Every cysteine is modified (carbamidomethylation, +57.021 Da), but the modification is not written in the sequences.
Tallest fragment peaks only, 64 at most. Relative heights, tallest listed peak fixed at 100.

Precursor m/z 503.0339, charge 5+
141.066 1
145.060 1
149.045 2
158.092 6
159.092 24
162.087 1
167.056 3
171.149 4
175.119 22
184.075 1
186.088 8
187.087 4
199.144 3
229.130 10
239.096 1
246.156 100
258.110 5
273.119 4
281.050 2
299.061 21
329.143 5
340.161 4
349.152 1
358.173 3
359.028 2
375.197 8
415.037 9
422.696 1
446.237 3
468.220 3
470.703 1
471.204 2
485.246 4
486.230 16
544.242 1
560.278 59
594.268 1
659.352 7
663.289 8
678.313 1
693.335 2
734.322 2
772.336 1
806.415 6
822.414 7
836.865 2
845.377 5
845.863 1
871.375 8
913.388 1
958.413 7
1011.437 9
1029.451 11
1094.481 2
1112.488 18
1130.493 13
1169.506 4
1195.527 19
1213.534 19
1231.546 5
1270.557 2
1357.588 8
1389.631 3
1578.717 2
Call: N(deam)NYRNAHSATTWSGQYVGGAEAR (80%); else NNYRN(deam)AHSATTWSGQYVGGAEAR (5%); else NN(deam)YRNAHSATTWSGQYVGGAEAR (5%)
Positional isomers that this scan does not fully resolve.
Protein match: Streptavidin (P22629)
Protein's organism: Streptomyces avidinii
Ions assigned under the best match: 145.060 -> int SG, 158.092 -> y1-NH3+, 159.092 -> W immonium, 175.119 -> y1+, 186.088 -> int NA, 229.130 -> y2-NH3+, 246.156 -> y2+, 258.110 -> int GAE, 273.119 -> int SGQ, 329.143 -> int GAEA, 349.152 -> int GQY, 358.173 -> y3-NH3+, 375.197 -> y3+, 446.237 -> y4+, 470.703 -> b8-H2O++, 471.204 -> b8-NH3++, 485.246 -> y5-H2O+, 486.230 -> y5-NH3+, 560.278 -> y6+, 659.352 -> y7+, 663.289 -> b5+, 734.322 -> b6+, 772.336 -> b14-H2O++, 822.414 -> y8+, 836.865 -> b15-NH3++, 845.377 -> b15++, 871.375 -> b7+, 958.413 -> b8+, 1011.437 -> b9-H2O+, 1029.451 -> b9+, 1112.488 -> b10-H2O+, 1130.493 -> b10+, 1213.534 -> b11-H2O+, 1231.546 -> b11+

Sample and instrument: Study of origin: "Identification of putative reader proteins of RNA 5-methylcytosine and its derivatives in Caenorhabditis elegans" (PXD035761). This one is from Caenorhabditis elegans. Protein digestion was performed with trypsin. Spectrometer: Q Exactive. Where isotope peaks gave a fragment's charge, it was converted to its singly charged m/z.